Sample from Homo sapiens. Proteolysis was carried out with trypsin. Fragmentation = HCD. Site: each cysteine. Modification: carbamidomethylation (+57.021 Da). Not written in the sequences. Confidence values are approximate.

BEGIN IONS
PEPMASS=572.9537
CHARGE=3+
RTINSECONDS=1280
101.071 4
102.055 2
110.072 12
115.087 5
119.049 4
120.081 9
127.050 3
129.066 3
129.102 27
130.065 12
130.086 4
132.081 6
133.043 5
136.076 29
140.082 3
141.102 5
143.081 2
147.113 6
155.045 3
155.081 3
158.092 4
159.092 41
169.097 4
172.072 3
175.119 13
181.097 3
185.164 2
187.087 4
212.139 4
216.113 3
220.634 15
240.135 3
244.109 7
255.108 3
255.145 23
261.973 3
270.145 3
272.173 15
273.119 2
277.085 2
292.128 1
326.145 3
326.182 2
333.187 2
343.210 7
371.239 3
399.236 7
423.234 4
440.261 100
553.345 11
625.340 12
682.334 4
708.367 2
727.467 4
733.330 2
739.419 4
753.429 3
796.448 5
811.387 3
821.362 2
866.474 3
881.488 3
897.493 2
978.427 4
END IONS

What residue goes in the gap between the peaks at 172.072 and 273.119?
Measured gap 101.047 versus residue mass 101.048: a match to threonine (T).

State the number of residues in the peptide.
The peptide has 16 residues.

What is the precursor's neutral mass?
The value is 1715.839 Da, the product of (m/z − 1.00728) and 3.

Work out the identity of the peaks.
mz,ion
175.119,y_1 +R
272.173,y_2 +P
343.210,y_3 +A
440.261,y_4 +P
220.634,y_4^2
553.345,y_5 +I
739.419,y_6 +W
796.448,y_7 +G
897.493,y_8 +T
172.072,b_2 +GN
273.119,b_3 +T
733.330,b_7
978.427,b_10 +STG
158.092,y_1-NH3
255.145,y_2-NH3
326.182,y_3-NH3
423.234,y_4-NH3
155.045,b_2-NH3
255.108,b_3-H2O
326.145,b_4-H2O
141.102,int PA-CO
169.097,int PA
216.113,int GW-CO
244.109,int GW
133.043,immonium C(cam)
159.092,immonium W

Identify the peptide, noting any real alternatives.
GNTAKCTSTGWIPAPR
Reliability: near certain, 99%